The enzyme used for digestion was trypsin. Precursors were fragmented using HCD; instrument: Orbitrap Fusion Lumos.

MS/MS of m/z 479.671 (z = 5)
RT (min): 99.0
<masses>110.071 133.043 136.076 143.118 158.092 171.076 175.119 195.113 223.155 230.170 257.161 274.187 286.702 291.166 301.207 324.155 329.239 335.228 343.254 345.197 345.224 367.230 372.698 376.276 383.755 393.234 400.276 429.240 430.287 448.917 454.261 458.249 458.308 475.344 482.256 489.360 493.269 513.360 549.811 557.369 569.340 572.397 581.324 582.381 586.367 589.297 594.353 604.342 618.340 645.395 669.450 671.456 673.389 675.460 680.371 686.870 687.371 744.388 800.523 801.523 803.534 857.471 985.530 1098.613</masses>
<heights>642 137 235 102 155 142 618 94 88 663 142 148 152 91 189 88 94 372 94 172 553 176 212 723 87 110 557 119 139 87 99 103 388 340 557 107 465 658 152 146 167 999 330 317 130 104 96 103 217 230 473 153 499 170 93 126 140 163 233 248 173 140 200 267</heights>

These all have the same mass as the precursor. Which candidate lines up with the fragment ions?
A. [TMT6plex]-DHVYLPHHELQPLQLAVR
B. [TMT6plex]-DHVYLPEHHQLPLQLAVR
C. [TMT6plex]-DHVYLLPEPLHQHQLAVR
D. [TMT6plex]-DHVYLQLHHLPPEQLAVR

Option: D; peptide: [TMT6plex]-DHVYLQLHHLPPEQLAVR. Matched ions (b and y): 13 for A, 13 for B, 13 for C and 20 for D.

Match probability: 0.99
Peaks accounted for: 230.17 [cleaved tag]; 110.07 [imm. H]; 175.12 [y1]; 482.26 [b2]; 345.22 [y3]; 493.27 [b6++]; 458.31 [y4]; 581.32 [b3]; 1098.61 [b7]; 136.08 [imm. Y]; 618.34 [b8++]; 372.70 [b4++]; 985.53 [b6]; 345.20 [b1]; 569.34 [y5-NH3]; 744.39 [b4]; 158.09 [y1-NH3]; 549.81 [b7++]; 274.19 [y2]; 257.16 [y2-NH3]; 857.47 [b5]; 687.37 [b9++ isotope]; 586.37 [y5]; 686.87 [b9++]; 429.24 [b5++]; 458.25 [b9+++]; 454.26 [a2]; 195.11 [internal PP]; 291.17 [b3++]; 324.16 [internal PPE]
Likely interfering peptide: [TMT6plex]-AVLC[Carbamidomethyl]PPPVK[TMT6plex], charge 3, m/z 480.30; its peaks: 376.28 [y1]; 400.28 [b2]; 475.34 [y2]; 513.36 [b3]; 572.40 [y3]; 669.45 [y4]; 673.39 [b4]